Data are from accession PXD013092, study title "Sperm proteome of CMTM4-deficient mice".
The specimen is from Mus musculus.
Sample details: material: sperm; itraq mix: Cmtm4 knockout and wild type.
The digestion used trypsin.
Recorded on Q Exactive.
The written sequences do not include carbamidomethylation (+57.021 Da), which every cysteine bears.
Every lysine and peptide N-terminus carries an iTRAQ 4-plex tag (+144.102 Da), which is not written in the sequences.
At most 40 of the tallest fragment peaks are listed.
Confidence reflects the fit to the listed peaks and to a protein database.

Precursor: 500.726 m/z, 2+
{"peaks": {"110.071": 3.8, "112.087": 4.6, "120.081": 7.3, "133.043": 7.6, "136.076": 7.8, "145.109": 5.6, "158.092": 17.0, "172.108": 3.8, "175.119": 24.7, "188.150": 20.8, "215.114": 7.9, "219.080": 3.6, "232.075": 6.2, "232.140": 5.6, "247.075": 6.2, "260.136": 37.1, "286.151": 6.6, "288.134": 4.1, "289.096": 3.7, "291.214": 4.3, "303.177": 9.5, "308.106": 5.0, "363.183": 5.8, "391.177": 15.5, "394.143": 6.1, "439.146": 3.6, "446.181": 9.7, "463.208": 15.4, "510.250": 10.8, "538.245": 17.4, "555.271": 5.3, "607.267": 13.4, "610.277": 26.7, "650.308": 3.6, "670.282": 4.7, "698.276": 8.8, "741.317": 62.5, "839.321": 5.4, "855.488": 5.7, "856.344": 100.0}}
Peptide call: DMFCAGR
Probability: 0.99
Chemical formula: C38[13C]3H65N12[15N]O12S2 | Monoisotopic mass: 999.4388 Da | Explained intensity: 63% | Bonds covered: 6 of 6 | Protein: T-complex protein 1 subunit eta (Cct7, P80313) | Protein positions: 307-313 | Observed mass: 999.437 Da
Ion assignments:
112.087  imm(R-17)
120.081  imm(F)
133.043  imm(C(cam))
145.109  whole tag
158.092  y1-17
175.119  y1
215.114  y2-17
232.075  int CA
232.140  y2
260.136  b1
286.151  y3-17
289.096  int CAG
303.177  y3
308.106  int FC
363.183  a2
391.177  b2
439.146  int MFC
446.181  y4-17
463.208  y4
510.250  a3
538.245  b3
610.277  y5
670.282  a4
698.276  b4
741.317  y6